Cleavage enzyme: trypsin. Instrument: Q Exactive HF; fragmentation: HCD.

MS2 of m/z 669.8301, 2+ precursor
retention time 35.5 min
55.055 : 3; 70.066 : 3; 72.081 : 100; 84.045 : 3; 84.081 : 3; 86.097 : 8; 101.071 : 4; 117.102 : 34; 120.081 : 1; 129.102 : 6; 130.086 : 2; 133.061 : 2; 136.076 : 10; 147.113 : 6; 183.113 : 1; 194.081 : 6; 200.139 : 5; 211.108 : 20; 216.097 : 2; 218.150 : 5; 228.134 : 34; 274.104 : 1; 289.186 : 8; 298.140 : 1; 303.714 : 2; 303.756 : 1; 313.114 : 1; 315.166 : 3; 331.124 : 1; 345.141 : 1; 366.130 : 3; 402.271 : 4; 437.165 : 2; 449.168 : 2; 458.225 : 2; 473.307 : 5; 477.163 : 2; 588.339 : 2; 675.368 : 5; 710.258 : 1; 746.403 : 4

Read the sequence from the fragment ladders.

The precursor ion (m/z 669.8301, charge 2+) has a neutral mass of 1337.646 Da.

Series: y; read from: C-terminus; start: water plus a proton (19.018):
y1 147.113: +128.095 = K
y2 218.150: +71.037 = A
y3 289.186: +71.036 = A
y4 402.271: +113.085 = L/I
y5 473.307: +71.036 = A
y6 588.339: +115.032 = D
y7 675.368: +87.029 = S
y8 746.403: +71.035 = A
Step from the last y ion to MH+: 592.25 = a gap of unknown composition

Starting from a proton (1.007), the b series reads from the N-terminus:
b2 228.134: +227.127 = a gap that fits A + R, or L/I + N, or Q + V (order open)
b3 315.166: +87.032 = S

The complement of y 746.403 lies 278.09 from b 315.166: a gap that fits D + Y, or F + M, or M + M(+15.99) (order open)

These singly charged ions give only part of the sequence: [227.127]S[278.09]ASDALAAK. Leu and Ile weigh the same, so both are written L.

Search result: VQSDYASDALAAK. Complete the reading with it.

VQ accounts for the 227.127 gap (calc. 227.127).
DY accounts for the 278.09 gap (calc. 278.090).
Total: 1337.646 Da calculated, 1337.646 Da from the precursor.

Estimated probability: 0.99
Matched peaks: {"imm V": 72.081, "imm Q-NH3": 84.045, "imm K-NH3": 84.081, "imm L/I": 86.097, "imm Q": 101.071, "y1-H2O": 129.102, "y1-NH3": 130.086, "imm Y": 136.076, "y1": 147.113, "a2": 200.139, "b2-NH3": 211.108, "internal-QS": 216.097, "y2": 218.150, "b2": 228.134, "internal-ASD": 274.104, "y3": 289.186, "b3-NH3": 298.140, "internal-QSD-H2O": 313.114, "b3": 315.166, "internal-QSD": 331.124, "internal-ASDA": 345.141, "internal-SDY": 366.130, "y4": 402.271, "internal-SDYA": 437.165, "y5": 473.307, "y6": 588.339, "y7": 675.368, "y8": 746.403}